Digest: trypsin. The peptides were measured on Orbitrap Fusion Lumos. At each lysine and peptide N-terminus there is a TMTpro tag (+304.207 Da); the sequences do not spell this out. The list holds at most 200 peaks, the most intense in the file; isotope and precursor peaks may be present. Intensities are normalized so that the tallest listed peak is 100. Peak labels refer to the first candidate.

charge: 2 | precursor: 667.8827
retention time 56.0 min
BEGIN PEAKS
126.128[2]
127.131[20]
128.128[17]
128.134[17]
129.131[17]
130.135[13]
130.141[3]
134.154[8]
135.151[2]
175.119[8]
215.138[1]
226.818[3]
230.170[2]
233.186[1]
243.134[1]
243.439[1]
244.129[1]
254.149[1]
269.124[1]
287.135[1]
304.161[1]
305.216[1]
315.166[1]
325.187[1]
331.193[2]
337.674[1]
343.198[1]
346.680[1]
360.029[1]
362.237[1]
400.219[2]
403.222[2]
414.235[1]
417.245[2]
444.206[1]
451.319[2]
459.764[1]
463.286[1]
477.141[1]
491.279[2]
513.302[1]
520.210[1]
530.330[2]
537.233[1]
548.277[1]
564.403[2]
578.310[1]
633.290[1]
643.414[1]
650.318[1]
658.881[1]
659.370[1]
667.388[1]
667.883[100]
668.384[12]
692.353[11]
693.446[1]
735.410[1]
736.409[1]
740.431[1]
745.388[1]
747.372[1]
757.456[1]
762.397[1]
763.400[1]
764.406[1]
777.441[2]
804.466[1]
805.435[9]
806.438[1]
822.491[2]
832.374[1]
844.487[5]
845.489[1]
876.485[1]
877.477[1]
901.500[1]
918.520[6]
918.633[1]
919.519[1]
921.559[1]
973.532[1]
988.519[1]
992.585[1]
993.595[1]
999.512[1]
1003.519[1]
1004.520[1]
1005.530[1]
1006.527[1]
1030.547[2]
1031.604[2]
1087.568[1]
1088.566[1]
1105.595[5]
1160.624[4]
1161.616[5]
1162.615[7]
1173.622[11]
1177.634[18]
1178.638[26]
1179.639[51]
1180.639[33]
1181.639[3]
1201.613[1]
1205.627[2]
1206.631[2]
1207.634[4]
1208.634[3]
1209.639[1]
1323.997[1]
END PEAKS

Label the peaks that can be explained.
175.119 is y1 +R; 304.161 is y2 +E; 417.245 is y3 +L; 530.330 is y4 +L; 643.414 is y5 +I; 757.456 is y6 +N; 844.487 is y7 +S; 973.532 is y8 +E; 362.237 is b1 +G; 491.279 is b2 +E; 578.310 is b3 +S; 692.353 is b4 +N; 805.435 is b5 +I; 918.520 is b6 +L; 1031.604 is b7 +L; 287.135 is y2-NH3; 400.219 is y3-NH3; 513.302 is y4-NH3; 740.431 is y6-NH3; 414.235 is y7-NH3++; 901.500 is b6-NH3; 463.286 is a2; 777.441 is a5; 658.881 is prec-H2O++; 659.370 is prec-NH3++; 667.883 is prec++; 315.166 is internal SNI; 444.206 is internal ESNI; 305.216 is tag ion; 126.128 is tag reporter; 127.131 is tag reporter; 128.128 is tag reporter; 128.134 is tag reporter; 129.131 is tag reporter; 130.135 is tag reporter; 130.141 is tag reporter; 134.154 is tag reporter; 135.151 is tag reporter; 668.384 is prec++ M+1; 806.438 is b5 M+1; 845.489 is y7 M+1; 919.519 is b6 M+1

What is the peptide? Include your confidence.
- GESNILLER | high

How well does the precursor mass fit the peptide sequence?
We calculate m/z 667.8836, so the error is -1.3 ppm.

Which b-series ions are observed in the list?
b1, b2, b3, b4, b5, b6 and b7.

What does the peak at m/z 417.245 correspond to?
The ion y3 accounts for m/z 417.245: the last 3 residues (LER), charge 1+.

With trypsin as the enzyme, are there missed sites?
Zero missed sites.